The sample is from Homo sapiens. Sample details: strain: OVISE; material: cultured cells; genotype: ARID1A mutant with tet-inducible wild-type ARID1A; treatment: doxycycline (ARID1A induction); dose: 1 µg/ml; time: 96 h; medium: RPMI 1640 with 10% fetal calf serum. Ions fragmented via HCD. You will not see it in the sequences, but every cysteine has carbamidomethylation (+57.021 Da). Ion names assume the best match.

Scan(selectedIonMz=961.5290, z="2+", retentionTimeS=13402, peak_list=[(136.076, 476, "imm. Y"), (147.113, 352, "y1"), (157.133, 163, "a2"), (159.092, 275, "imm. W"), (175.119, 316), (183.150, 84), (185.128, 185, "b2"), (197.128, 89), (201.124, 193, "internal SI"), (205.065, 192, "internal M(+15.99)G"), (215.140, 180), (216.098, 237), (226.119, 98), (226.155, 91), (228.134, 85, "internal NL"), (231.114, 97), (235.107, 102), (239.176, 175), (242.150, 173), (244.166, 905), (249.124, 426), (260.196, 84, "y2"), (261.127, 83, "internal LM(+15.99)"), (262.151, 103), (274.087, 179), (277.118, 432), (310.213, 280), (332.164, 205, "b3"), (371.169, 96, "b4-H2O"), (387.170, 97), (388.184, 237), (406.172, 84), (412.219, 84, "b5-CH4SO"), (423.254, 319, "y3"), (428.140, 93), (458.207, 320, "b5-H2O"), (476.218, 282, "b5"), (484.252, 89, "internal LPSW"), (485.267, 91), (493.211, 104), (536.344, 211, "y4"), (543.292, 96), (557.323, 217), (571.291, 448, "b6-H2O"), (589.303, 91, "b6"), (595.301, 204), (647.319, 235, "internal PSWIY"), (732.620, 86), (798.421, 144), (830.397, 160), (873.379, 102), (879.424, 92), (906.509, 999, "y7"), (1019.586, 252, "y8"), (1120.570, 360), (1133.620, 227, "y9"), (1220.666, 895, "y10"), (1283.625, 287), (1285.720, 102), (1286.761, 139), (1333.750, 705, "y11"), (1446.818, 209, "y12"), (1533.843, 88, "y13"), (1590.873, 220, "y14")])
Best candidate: ALM(+15.99)GSIISNLPSWIYLK (very high, 99%)
Modified residues: oxidation on M3 | Molecular formula: C90H144N20O24S | Precursor mass error: +2.7 ppm | Explained intensity: 55% | Bonds covered: 13 of 16 | Protein match: Very-long-chain 3-oxoacyl-CoA reductase (HSD17B12, Q53GQ0) | Protein positions: 276-292